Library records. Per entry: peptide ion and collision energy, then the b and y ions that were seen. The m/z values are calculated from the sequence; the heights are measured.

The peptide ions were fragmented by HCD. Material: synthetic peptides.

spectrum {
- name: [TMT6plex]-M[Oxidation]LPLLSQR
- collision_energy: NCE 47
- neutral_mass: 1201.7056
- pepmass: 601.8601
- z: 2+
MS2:
175.119(100.0) = y1
303.178(19.0) = y2
377.206(29.0) = b1
390.210(16.0) = y3
490.290(25.0) = b2
503.294(12.0) = y4
616.378(7.0) = y5
700.427(8.0) = b4
713.430(68.0) = y6
826.515(21.0) = y7
}

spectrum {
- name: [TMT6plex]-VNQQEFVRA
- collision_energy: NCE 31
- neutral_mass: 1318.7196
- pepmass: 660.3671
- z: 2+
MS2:
246.156(19.0) = y2
329.239(100.0) = b1
345.224(12.0) = y3
443.282(29.0) = b2
492.293(57.0) = y4
571.340(22.0) = b3
615.843(70.0) = b8++
621.336(9.0) = y5
699.399(21.0) = b4
749.394(8.0) = y6
828.441(50.0) = b5
877.453(7.0) = y7
975.510(25.0) = b6
991.496(37.0) = y8
1074.578(13.0) = b7
}

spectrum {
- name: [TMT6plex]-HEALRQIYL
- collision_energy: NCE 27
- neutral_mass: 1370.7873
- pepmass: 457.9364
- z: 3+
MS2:
132.102(15.0) = y1
248.639(3.0) = b2++
284.158(3.0) = b3++
295.165(10.0) = y2
367.229(4.0) = b1
418.751(5.0) = b5++
482.780(34.0) = b6++
496.272(2.0) = b2
539.322(100.0) = b7++
567.309(1.0) = b3
620.854(47.0) = b8++
805.493(1.0) = y6
}

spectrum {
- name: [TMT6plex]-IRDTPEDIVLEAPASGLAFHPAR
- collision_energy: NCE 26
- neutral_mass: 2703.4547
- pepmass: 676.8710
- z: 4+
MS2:
343.209(33.3) = y3
478.259(11.1) = y9++
480.268(22.2) = y4
528.780(22.2) = b7++
562.304(44.4) = y11++
585.322(11.1) = b8++
597.823(11.1) = y12++
627.336(33.3) = y5
634.856(44.4) = b9++
691.398(33.3) = b10++
698.373(33.3) = y6
755.919(66.7) = b11++
791.438(100.0) = b12++
868.479(11.1) = y8
875.483(11.1) = b14++
947.510(22.2) = b16++
955.511(22.2) = y9
1123.601(11.1) = y11
}

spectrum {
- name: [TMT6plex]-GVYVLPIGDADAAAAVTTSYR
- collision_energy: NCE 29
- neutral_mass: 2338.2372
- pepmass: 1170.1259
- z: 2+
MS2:
175.119(10.0) = y1
287.192(9.0) = b1
338.182(1.0) = y2
386.260(23.0) = b2
425.214(2.0) = y3
526.262(1.0) = y4
549.323(37.0) = b3
627.310(5.0) = y5
648.392(73.0) = b4
726.378(2.0) = y6
761.476(100.0) = b5
789.892(2.0) = y16++
797.415(4.0) = y7
846.434(2.0) = y17++
858.529(3.0) = b6
868.452(3.0) = y8
939.489(3.0) = y9
971.613(10.0) = b7
1010.527(32.0) = y10
1125.553(3.0) = y11
1143.661(16.0) = b9
1196.591(27.0) = y12
1214.698(2.0) = b10
1329.725(15.0) = b11
1368.639(13.0) = y14
1400.762(3.0) = b12
1471.799(3.0) = b13
1481.723(3.0) = y15
1542.837(3.0) = b14
1578.776(79.0) = y16
1613.874(3.0) = b15
1691.860(19.0) = y17
1790.928(6.0) = y18
1953.992(3.0) = y19
}

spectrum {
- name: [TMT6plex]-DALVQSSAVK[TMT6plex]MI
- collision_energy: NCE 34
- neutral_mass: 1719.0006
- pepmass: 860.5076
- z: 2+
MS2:
345.197(58.0) = b1
416.234(64.0) = b2
529.318(100.0) = b3
620.400(45.0) = y3
628.387(75.0) = b4
719.469(16.0) = y4
729.440(93.0) = b10++
756.445(39.0) = b5
790.506(15.0) = y5
794.960(51.0) = b11++
843.477(19.0) = b6
877.538(22.0) = y6
930.509(12.0) = b7
964.570(39.0) = y7
1001.547(21.0) = b8
1092.628(41.0) = y8
1100.615(24.0) = b9
1191.697(32.0) = y9
1304.781(11.0) = y10
1375.818(13.0) = y11
}

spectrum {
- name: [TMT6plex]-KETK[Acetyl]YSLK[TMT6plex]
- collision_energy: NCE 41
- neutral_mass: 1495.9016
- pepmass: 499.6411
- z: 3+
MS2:
244.158(2.0) = b2++
376.276(100.0) = y1
379.734(2.0) = b4++
461.266(15.0) = b5++
489.360(47.0) = y2
504.782(2.0) = b6++
576.392(97.0) = y3
739.455(42.0) = y4
758.461(20.0) = b4
}

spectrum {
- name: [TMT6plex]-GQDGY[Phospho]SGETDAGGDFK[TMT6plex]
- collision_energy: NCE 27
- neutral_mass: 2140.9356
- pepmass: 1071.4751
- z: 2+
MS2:
287.192(4.0) = b1
376.276(17.0) = y1
415.250(13.0) = b2
523.344(90.0) = y2
530.277(100.0) = b3
638.371(4.0) = y3
695.393(7.0) = y4
752.414(12.0) = y5
823.451(81.0) = y6
830.328(8.0) = b5
917.360(5.0) = b6
938.478(10.0) = y7
1103.424(12.0) = b8
1312.622(4.0) = y11
1319.499(47.0) = b10
1390.536(5.0) = b11
1447.558(4.0) = b12
1612.673(40.0) = y13
1619.606(33.0) = b14
1766.674(3.0) = b15
}

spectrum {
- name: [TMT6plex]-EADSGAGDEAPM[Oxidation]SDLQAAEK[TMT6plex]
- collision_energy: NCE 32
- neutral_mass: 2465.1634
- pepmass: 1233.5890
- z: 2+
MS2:
359.213(23.1) = b1
376.276(53.9) = y1
430.250(15.4) = b2
505.318(30.8) = y2
545.277(100.0) = b3
576.355(38.5) = y3
632.309(15.4) = b4
647.393(38.5) = y4
689.330(11.5) = b5
760.367(26.9) = b6
775.451(19.2) = y5
817.389(7.7) = b7
888.535(50.0) = y6
932.416(76.9) = b8
1003.562(11.5) = y7
1061.458(38.5) = b9
1090.594(11.5) = y8
1132.496(69.2) = b10
1334.682(23.1) = y10
1405.719(7.7) = y11
1534.762(7.7) = y12
}

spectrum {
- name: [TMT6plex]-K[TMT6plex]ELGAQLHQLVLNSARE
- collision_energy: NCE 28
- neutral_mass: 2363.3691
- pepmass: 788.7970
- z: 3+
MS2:
543.340(60.0) = b6++
583.817(40.0) = y10++
599.882(80.0) = b7++
668.411(80.0) = b8++
689.358(40.0) = y6
732.440(100.0) = b9++
838.517(40.0) = b11++
901.510(60.0) = y8
1029.569(60.0) = y9
1166.628(20.0) = y10
}

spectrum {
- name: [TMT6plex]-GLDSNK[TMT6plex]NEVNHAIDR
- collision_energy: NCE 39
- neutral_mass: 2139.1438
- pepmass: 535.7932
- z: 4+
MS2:
175.119(100.0) = y1
287.192(21.0) = b1
290.146(14.0) = y2
306.167(17.0) = y5++
363.188(3.0) = y6++
400.276(29.0) = b2
403.230(34.0) = y3
474.267(76.0) = y4
515.303(85.0) = b3
537.321(57.0) = b6++
594.343(49.0) = b7++
602.335(26.0) = b4
611.326(28.0) = y5
658.864(53.0) = b8++
716.378(16.0) = b5
725.369(31.0) = y6
765.420(18.0) = b10++
824.437(8.0) = y7
953.480(3.0) = y8
1067.523(3.0) = y9
}

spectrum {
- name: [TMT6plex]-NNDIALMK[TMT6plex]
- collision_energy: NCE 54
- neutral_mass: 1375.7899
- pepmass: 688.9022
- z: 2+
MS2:
344.213(30.0) = b1
376.276(16.0) = y1
458.256(16.0) = b2
507.316(7.0) = y2
573.283(100.0) = b3
620.400(2.0) = y3
686.367(10.0) = b4
691.437(2.0) = y4
757.404(4.0) = b5
}